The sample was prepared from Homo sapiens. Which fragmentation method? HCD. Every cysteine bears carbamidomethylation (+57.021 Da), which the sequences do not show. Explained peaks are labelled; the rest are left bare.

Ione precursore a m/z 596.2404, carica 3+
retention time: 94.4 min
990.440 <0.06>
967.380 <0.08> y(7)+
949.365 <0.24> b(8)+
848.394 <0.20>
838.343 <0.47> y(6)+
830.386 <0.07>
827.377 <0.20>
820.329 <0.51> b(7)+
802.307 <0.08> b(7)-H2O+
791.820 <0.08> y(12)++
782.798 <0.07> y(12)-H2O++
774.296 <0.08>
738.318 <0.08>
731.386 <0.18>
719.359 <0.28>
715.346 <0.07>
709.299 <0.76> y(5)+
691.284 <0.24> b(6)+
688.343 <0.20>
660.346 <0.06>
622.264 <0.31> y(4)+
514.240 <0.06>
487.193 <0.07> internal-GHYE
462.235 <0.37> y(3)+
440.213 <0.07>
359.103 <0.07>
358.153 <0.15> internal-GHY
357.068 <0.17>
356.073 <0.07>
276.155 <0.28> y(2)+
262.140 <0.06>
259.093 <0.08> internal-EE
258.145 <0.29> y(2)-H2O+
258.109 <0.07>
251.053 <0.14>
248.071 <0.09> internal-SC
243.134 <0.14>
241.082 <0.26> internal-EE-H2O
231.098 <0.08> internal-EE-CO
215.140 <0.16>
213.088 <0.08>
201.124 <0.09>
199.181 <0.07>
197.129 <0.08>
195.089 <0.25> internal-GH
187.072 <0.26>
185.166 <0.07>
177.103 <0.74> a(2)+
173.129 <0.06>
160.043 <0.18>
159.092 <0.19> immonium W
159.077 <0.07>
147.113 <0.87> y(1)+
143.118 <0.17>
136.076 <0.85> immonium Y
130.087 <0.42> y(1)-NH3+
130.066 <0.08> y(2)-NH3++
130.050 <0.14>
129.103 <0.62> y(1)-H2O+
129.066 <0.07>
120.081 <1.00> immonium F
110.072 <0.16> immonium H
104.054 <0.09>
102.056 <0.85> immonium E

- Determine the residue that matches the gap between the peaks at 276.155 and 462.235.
  That is a gap of 186.080, so it matches tryptophan (W) (residue mass 186.079).

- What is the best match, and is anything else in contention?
  GFGHYEEEESCWEK
Assignment confidence: 0.99
Alternatives: none found

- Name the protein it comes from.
  Peptidyl-prolyl cis-trans isomerase-like 4 (PPIL4, Q8WUA2), residues 416 to 429.